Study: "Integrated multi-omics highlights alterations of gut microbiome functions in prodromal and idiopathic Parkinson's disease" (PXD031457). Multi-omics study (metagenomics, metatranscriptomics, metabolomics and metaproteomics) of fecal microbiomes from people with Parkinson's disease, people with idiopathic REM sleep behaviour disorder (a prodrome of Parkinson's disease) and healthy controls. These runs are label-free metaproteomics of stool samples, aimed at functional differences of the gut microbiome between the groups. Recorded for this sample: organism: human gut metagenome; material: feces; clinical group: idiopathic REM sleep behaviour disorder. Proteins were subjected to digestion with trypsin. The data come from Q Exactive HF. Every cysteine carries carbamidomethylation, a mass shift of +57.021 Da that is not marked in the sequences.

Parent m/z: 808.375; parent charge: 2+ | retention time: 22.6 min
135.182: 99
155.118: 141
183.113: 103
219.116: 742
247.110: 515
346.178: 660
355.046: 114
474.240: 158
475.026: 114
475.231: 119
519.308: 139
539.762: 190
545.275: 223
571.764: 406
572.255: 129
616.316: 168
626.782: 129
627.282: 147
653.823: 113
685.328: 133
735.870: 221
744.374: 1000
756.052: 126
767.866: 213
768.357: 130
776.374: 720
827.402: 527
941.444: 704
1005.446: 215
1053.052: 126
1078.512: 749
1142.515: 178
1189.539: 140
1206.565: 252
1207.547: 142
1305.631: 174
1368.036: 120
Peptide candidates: {"M[Oxidation]VVQHNM[Oxidation]QAANANR": "99%"}
Calculated monoisotopic mass: 1614.7355 Da | Cleavages seen: 8 of 13 | Observed mass: 1614.735 Da | Order taken from the database: M1-V2, N6-M7, N11-R14
Fragment annotation: 744.374 is y7 | 1078.512 is y10-64 | 219.116 is a2 | 776.374 is prec-64^2 | 346.178 is b3 | 247.110 is b2 | 571.764 is b10^2 | 1206.565 is y11-64 | 545.275 is y5 | 1005.446 is y9 | 1142.515 is b10 | 616.316 is y6 | 474.240 is b4 | 627.282 is y11-17^2 | 685.328 is y12^2 | 183.113 is b2-64